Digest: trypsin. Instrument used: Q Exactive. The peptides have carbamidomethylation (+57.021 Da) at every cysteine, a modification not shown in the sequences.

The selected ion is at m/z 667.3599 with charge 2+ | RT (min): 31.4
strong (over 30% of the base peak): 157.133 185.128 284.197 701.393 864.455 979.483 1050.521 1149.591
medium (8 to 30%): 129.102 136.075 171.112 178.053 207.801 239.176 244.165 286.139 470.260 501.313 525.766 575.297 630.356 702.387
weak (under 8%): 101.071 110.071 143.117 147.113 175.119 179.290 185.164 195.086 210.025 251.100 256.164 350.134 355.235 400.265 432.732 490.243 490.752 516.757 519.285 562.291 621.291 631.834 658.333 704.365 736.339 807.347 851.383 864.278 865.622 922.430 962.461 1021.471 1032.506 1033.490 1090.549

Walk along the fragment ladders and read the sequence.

Precursor m/z = 667.3599, charge = 2+, neutral mass = 1332.705 Da.

Start at 19.018 (water plus a proton) and follow the y series from the C-terminus:
y1 147.113: +128.095 = K
y2 244.165: +97.052 = P
y3 400.265: +156.100 = R
y4 501.313: +101.048 = T
y5 630.356: +129.043 = E
y6 701.393: +71.037 = A
y7 864.455: +163.062 = Y
y8 979.483: +115.028 = D
y9 1050.521: +71.038 = A
y10 1149.591: +99.070 = V
Spacing between the final y ion and MH+: 184.12 = a gap consistent with A + L/I

b-ion series, N-terminus onward, starting at 1.007 (a proton):
b2 185.128: +184.121 = a gap consistent with A + L/I
b3 284.197: +99.069 = V
b4 355.235: +71.038 = A
b5 470.260: +115.025 = D
b7 704.365: +234.105 = a gap consistent with A + Y, or F + S, or H + P
b ion 1090.549: +386.184 = a gap (residues unknown)
MH+ minus water minus the last b ion: 225.15 = a gap consistent with K + P

What the steps support is <gap 184.121>VADYAETRPK; they leave the rest open.

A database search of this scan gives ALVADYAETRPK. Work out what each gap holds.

Gap 184.121 -> AL (184.121)
Total: 1332.704 Da calculated, 1332.705 Da from the precursor.

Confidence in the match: 0.99
Ion assignments: 129.102: y1-18, 136.075: immonium Y, 143.117: int VA-28, 147.113: y1, 157.133: a2, 171.112: int VA, 185.128: b2, 244.165: y2, 284.197: b3, 286.139: int VAD, 350.134: int ADY, 355.235: b4, 400.265: y3, 432.732: y7^2, 470.260: b5, 490.243: y8^2, 501.313: y4, 516.757: y9-18^2, 525.766: y9^2, 575.297: y10^2, 630.356: y5, 631.834: y11^2, 701.393: y6, 704.365: b7, 864.455: y7, 962.461: y8-17, 979.483: y8, 1032.506: y9-18, 1033.490: y9-17, 1050.521: y9, 1090.549: b10, 1149.591: y10